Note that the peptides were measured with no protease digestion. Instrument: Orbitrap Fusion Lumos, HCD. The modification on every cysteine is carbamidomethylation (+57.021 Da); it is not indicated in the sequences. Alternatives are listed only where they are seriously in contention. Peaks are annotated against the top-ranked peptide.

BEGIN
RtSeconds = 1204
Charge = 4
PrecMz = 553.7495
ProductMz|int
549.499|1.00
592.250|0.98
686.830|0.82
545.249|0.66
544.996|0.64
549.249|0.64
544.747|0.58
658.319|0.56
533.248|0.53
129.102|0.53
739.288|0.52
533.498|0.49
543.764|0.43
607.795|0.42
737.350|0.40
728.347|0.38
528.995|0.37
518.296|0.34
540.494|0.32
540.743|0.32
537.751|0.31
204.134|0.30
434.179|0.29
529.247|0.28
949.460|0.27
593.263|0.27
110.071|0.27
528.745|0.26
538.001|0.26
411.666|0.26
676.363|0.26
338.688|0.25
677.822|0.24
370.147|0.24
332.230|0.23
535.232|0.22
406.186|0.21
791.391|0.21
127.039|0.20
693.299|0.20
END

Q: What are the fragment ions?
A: 204.134 (y2 +KG), 332.230 (y3 +K), 518.296 (y5 +GE), 676.363 (y7 +GT), 338.688 (y7++), 791.391 (y8 +D), 949.460 (y10 +GT), 543.764 (y11++ +H), 607.795 (y13++ +GA), 658.319 (y14++ +T), 686.830 (y15++ +G), 737.350 (y16++ +T), 434.179 (b4), 535.232 (b5 +T), 592.250 (b6 +G), 739.288 (b7 +M(+15.99)), 370.147 (b7++), 677.822 (y15-H2O++), 728.347 (y16-H2O++), 411.666 (b8-H2O++), 406.186 (a4), 537.751 (parent-CH4SO++++), 549.249 (parent-H2O++++), 549.499 (parent-NH3++++), 110.071 (Imm-H), 538.001 (parent-CH4SO++++ 13C)

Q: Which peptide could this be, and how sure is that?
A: (-17.03)-QQGHTGM(+15.99)TGTGAHGTDGTGEKKG (0.99)

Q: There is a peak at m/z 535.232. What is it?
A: What appears at m/z 535.232 is b5, namely the first 5 residues (QQGHT), charge 1+.

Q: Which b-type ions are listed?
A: b4, b5, b6 and b7.